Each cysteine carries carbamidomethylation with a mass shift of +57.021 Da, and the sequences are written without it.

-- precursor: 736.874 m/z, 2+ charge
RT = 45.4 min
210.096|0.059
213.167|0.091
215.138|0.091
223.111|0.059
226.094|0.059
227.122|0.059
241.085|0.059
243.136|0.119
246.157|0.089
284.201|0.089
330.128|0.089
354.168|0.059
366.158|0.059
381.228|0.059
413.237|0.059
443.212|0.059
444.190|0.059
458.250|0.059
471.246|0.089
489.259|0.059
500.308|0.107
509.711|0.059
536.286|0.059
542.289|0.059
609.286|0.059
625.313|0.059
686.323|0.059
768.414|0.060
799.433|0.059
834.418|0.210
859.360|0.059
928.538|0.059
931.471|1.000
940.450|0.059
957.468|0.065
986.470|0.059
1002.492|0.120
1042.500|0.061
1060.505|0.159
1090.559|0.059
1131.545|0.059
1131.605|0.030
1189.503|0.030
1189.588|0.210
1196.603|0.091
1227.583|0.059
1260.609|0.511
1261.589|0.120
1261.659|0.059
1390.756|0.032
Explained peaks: {"215.138": "internal IE-CO", "243.136": "internal IE", "246.157": "y2", "284.201": "b3", "330.128": "internal AEE", "413.237": "b4", "444.190": "internal PVSC", "542.289": "b5", "686.323": "internal PVSCIE", "834.418": "y7", "931.471": "y8", "1042.500": "y9-H2O", "1060.505": "y9", "1227.583": "b11", "1260.609": "y11"}
Peptide call: LVAEEPVSCIEAR, 0.99
Modified residues: only the fixed ones | Elemental formula: C62H105N17O22S | Monoisotopic mass: 1471.7341 Da | Matched intensity: 53% | Cleavages seen: 6 of 12 | Order not shown by the fragments: L1-V2, V7-E11, A12-R13

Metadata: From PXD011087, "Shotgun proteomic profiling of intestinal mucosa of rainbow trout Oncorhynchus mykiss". The material is from Oncorhynchus mykiss. Sample conditions: material: posterior intestinal mucosa; treatment: Yersinia ruckeri biotype 1 (CSF007-82) bath exposure; time: 3 days post exposure; extract: FASP tryptic digest. Peptides were generated by digestion with trypsin. The measurements were made on TripleTOF 5600.